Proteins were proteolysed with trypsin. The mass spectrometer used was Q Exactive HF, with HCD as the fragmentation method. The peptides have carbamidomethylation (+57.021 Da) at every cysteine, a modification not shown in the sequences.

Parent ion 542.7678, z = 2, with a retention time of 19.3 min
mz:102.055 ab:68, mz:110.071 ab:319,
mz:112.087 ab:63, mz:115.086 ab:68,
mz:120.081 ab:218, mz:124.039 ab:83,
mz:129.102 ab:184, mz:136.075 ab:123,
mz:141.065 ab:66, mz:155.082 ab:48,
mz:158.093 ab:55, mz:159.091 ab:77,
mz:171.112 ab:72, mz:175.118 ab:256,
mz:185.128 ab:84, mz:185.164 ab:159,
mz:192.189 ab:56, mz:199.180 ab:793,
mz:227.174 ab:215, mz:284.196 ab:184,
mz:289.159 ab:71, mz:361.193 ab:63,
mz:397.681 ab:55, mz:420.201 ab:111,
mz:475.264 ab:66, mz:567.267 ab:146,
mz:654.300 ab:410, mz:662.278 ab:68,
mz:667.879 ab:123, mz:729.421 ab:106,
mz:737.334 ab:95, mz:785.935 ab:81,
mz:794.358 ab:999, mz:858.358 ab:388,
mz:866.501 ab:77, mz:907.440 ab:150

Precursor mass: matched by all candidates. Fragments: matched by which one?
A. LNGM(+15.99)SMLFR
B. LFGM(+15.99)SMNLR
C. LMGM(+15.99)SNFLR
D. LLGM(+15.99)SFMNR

D, sequence LLGM(+15.99)SFMNR. Per candidate, the matched b and y ions number 1 for A, 1 for B, 1 for C and 8 for D.

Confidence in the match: 99%
Marked peaks: 175.118 y1 | 289.159 y2 | 420.201 y3 | 567.267 y4 | 654.300 y5 | 858.358 y7 | 227.174 b2 | 284.196 b3 | 158.093 y1-NH3 | 737.334 y6-CH4SO | 794.358 y7-CH4SO | 907.440 y8-CH4SO | 199.180 a2 | 171.112 internal LG | 112.087 immonium R-NH3 | 120.081 immonium F